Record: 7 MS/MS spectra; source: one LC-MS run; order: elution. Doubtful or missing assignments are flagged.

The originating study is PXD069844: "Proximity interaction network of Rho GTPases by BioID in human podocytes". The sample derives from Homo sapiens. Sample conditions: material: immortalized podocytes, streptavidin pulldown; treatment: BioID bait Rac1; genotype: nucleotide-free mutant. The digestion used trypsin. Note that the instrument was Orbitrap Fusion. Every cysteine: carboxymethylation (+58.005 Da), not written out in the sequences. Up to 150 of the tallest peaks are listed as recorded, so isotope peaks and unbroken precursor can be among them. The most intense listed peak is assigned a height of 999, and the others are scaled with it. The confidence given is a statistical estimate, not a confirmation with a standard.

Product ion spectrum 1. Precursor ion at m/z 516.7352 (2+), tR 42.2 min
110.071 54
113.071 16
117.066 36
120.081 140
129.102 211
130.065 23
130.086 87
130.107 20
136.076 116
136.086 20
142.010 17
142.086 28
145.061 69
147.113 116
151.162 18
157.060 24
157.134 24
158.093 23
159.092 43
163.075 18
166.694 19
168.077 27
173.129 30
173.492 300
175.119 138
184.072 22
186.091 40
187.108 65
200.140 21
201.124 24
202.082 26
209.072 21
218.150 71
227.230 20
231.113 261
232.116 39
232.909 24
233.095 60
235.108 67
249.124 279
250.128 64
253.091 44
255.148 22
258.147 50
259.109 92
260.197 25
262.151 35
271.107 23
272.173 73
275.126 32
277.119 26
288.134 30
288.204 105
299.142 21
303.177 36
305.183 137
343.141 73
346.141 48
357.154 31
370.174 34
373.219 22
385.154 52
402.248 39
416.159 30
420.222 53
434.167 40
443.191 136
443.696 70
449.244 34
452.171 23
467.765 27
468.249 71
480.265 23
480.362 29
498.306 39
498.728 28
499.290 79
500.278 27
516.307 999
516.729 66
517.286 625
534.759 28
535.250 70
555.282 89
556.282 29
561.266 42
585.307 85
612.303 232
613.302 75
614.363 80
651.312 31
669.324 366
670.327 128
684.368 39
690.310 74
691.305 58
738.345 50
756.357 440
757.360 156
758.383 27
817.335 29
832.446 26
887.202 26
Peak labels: 147.113 y1 +K, 218.150 y2 +A, 305.183 y3 +S, 468.249 y4 +Y, 555.282 y5 +S, 612.303 y6 +G, 669.324 y7 +G, 756.357 y8 +S, 277.119 b2 +EF, 129.102 y1-18, 130.086 y1-17, 200.140 y2-18, 201.124 y2-17, 651.312 y7-18, 738.345 y8-18, 370.174 y8-17^2, 259.109 b2-18, 346.141 b3-18, 249.124 a2, 117.066 SG-28 internal, 145.061 SG internal, 184.072 SGG-18 internal, 202.082 SGG internal, 235.108 FS internal, 120.081 imm(F), 136.076 imm(Y), 130.107 y1-18 iso1, 250.128 a2 iso1, 556.282 y5 iso1, 613.302 y6 iso1, 670.327 y7 iso1, 757.360 y8 iso1
Peptide call: EFSGGSYSAK (0.99)

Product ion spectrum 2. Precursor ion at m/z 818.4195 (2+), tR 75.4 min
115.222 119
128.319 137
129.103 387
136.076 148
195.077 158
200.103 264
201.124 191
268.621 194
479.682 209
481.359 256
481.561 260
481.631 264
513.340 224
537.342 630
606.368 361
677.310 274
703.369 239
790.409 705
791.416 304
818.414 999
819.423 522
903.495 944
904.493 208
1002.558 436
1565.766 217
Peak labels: 703.369 y7, 790.409 y8 +S, 903.495 y9 +I, 1002.558 y10 +V, 200.103 b2 +AQ, 201.124 IS internal, 136.076 imm(Y), 791.416 y8 iso1, 904.493 y9 iso1
Peptide call: AQSPSYVISTGVSPSR (0.90)

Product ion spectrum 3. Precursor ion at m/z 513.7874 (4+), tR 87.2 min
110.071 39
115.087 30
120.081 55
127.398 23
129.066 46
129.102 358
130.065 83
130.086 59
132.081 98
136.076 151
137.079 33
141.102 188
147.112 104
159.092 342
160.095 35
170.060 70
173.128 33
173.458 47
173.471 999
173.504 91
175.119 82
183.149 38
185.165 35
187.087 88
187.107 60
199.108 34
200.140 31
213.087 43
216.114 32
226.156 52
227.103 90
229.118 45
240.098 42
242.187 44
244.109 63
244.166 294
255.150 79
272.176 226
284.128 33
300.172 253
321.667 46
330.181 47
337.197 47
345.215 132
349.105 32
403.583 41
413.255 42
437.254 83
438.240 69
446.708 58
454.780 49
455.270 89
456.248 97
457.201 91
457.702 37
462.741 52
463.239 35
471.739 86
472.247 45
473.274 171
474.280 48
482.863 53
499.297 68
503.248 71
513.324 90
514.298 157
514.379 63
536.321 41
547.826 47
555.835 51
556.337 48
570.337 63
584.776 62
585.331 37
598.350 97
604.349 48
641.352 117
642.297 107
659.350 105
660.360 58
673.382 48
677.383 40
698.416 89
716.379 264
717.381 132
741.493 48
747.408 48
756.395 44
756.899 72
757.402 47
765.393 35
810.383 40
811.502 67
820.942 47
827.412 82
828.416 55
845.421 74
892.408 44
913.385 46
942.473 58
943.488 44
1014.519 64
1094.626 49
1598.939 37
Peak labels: 147.112 y1 +K, 244.166 y2 +P, 345.215 y3 +T, 473.274 y4 +Q, 659.350 y5 +W, 330.181 y5^2, 716.379 y6 +G, 845.421 y7 +E, 942.473 y8 +P, 471.739 y8^2, 756.395 y14^2, 300.172 b2 +IW, 413.255 b3 +L, 555.835 b10^2, 129.102 y1-18, 130.086 y1-17, 226.156 y2-18, 455.270 y4-18, 456.248 y4-17, 641.352 y5-18, 321.667 y5-17^2, 827.412 y7-18, 462.741 y8-18^2, 272.176 a2, 284.128 PEG internal, 159.092 imm(W), 160.095 imm(W) iso1, 463.239 y8-18^2 iso1, 474.280 y4 iso1, 556.337 b10^2 iso1, 660.360 y5 iso1, 717.381 y6 iso1, 756.899 y14^2 iso1, 757.402 y14^2 iso2, 828.416 y7-18 iso1
Peptide call: IWLKAGLKEAPEGWQTPK (0.99)

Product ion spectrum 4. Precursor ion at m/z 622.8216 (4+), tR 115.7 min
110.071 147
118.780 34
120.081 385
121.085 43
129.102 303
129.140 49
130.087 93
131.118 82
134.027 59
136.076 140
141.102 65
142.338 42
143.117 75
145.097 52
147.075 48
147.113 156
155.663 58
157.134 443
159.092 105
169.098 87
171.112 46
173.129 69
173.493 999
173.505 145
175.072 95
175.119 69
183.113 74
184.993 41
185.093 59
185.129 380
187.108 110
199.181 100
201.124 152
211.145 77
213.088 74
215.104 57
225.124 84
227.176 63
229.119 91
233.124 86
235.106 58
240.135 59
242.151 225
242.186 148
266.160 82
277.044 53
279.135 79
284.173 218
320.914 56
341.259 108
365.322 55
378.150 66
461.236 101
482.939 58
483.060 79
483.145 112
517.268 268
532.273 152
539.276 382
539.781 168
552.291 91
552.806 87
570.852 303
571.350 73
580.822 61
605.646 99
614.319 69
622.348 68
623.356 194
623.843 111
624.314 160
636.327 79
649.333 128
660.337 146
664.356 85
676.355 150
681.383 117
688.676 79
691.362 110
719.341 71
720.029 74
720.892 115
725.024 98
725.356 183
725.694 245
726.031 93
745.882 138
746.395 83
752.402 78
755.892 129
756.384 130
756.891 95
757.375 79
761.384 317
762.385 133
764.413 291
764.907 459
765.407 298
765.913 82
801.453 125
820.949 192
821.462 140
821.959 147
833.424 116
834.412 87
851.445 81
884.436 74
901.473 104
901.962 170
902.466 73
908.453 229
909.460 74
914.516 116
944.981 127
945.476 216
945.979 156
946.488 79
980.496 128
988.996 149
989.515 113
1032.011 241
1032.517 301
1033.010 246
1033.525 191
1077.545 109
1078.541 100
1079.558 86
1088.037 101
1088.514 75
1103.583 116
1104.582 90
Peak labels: 147.113 y1 +K, 284.173 y2 +H, 681.383 y5 +FHI, 664.356 y10^2, 720.892 y11^2 +L, 764.413 y12^2 +S, 820.949 y13^2 +L, 901.473 y14^2 +C, 944.981 y15^2 +S, 1032.011 y17^2 +SS, 185.129 b2 +LA, 129.102 y1-18, 130.087 y1-17, 266.160 y2-18, 755.892 y12-17^2, 157.134 a2, 110.071 imm(H), 120.081 imm(F), 121.085 imm(F) iso1, 945.476 y15^2 iso1, 945.979 y15^2 iso2, 946.488 y15^2 iso3, 1032.517 y17^2 iso1, 1033.010 y17^2 iso2
Peptide call: LALQSSSCLSLFRDEVFHIHK (0.99)

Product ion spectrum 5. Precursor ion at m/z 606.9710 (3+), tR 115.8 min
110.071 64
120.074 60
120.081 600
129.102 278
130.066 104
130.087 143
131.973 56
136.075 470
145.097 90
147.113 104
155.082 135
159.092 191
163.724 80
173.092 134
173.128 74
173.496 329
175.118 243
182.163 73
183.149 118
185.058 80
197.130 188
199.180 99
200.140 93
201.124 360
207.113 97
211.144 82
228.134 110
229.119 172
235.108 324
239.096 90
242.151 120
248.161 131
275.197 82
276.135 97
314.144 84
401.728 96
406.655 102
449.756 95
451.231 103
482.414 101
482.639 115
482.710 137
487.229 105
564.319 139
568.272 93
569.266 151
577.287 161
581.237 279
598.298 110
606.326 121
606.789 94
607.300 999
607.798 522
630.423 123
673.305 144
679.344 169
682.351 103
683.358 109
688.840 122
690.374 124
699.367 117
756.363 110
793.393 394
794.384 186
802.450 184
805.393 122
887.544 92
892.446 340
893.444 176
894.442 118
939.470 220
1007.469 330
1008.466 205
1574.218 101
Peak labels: 147.113 y1 +K, 248.161 y2 +T, 577.287 y5 +DVD, 690.374 y6 +L, 805.393 y7 +D, 1007.469 y9 +DS, 173.092 b2 +TA, 699.367 b7, 129.102 y1-18, 130.087 y1-17, 155.082 b2-18, 568.272 b6-18, 569.266 b6-17, 682.351 b7-17, 145.097 a2, 1008.466 y9 iso1
Peptide call: TAGELNLLDSDLDVDTK (0.99)

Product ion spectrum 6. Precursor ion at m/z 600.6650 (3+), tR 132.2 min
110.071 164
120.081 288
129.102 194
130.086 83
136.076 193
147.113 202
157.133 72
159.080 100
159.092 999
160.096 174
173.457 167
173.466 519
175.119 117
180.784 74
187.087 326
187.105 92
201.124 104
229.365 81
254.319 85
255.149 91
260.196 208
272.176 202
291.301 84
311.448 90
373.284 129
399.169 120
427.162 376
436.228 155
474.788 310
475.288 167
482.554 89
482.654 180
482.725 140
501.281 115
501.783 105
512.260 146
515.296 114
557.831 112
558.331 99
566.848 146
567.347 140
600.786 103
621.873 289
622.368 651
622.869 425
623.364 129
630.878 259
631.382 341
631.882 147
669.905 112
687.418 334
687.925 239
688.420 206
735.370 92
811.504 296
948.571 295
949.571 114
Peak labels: 147.113 y1 +K, 260.196 y2 +L, 373.284 y3 +L, 811.504 y7, 948.571 y8 +H, 474.788 y8^2, 566.848 y10^2 +AI, 630.878 y11^2 +Q, 687.418 y12^2 +I, 427.162 b3 +(pyro)-QEW, 129.102 y1-18, 130.086 y1-17, 557.831 y10-18^2, 621.873 y11-18^2, 622.368 y11-17^2, 399.169 a3, 110.071 imm(H), 159.092 imm(W), 160.096 imm(W) iso1, 475.288 y8^2 iso1, 558.331 y10-18^2 iso1, 567.347 y10^2 iso1, 622.869 y11-17^2 iso1, 631.382 y11^2 iso1, 631.882 y11^2 iso2, 687.925 y12^2 iso1, 688.420 y12^2 iso2, 949.571 y8 iso1
Peptide call: (pyro)-QEWIQAIHSTIHLLK (0.99)

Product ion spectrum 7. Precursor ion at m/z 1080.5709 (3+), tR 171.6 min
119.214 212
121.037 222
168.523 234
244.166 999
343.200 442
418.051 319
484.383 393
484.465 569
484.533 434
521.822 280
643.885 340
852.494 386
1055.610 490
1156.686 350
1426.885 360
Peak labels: 244.166 y2 +PK, 1055.610 y9, 343.200 b3 +LTQ, 852.494 b8
Peptide call: LTQLPEAVGECESLTELVLTENQLLTLPK (0.60) or something else (0.40)